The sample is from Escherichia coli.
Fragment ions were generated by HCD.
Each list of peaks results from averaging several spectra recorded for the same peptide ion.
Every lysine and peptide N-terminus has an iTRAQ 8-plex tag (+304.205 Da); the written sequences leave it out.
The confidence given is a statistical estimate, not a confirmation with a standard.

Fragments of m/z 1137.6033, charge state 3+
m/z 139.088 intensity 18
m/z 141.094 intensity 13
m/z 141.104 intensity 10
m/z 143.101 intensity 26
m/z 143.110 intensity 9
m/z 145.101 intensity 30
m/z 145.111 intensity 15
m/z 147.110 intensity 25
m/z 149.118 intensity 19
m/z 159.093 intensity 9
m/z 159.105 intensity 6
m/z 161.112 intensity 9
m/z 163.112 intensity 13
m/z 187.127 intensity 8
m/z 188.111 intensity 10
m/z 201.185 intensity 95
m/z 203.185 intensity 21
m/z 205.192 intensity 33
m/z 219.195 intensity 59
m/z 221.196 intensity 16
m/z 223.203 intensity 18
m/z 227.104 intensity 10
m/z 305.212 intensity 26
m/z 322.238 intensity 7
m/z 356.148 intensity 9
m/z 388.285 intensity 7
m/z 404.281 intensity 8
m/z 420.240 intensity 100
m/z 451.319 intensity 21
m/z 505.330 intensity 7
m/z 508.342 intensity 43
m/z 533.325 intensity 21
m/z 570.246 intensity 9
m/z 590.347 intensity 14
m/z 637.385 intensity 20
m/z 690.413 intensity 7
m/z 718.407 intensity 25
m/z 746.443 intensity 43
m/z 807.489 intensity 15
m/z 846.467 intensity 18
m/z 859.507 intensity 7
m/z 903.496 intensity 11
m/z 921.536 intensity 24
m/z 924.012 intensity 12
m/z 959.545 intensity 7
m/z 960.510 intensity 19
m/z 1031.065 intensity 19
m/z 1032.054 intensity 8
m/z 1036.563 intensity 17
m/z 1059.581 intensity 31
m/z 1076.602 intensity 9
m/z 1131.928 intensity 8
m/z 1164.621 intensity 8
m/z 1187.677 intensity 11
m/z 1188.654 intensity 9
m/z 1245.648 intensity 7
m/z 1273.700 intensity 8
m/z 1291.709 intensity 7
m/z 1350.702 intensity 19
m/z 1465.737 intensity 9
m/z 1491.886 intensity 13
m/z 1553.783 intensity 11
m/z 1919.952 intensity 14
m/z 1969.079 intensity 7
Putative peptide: DLGQQGGVKPEEVDWQDNGLEGK (0.99)
Modified residues: only the fixed ones
Elemental formula: C127[13C]21H236N39[15N]3O49
Intensity explained: 52%
Backbone bonds with an ion: 19 of 22
Protein match: Respiratory nitrate reductase 1 alpha chain (narG, P09152)
Location: 743-765
Species: Escherichia coli
Fragment annotation: imm(W) (159.093) | internal-PE (227.104) | intact tag (305.212) | internal-PEE (356.148) | b1+ (420.240) | y1+ (451.319) | a2+ (505.330) | y2+ (508.342) | b2+ (533.325) | internal-PEEVD (570.246) | b3+ (590.347) | y3+ (637.385) | a4+ (690.413) | b4+ (718.407) | b9++ (746.443) | y5+ (807.489) | b5+ (846.467) | b6+ (903.496) | y6+ (921.536) | b12++ (924.012) | b7+ (960.510) | b14++ (1031.065) | y7+ (1036.563) | b8+ (1059.581) | precursor-NH3+++ (1131.928) | y8+ (1164.621) | b17++ (1245.648) | y9+ (1350.702) | y10+ (1465.737) | b9+ (1491.886) | y14+ (1919.952)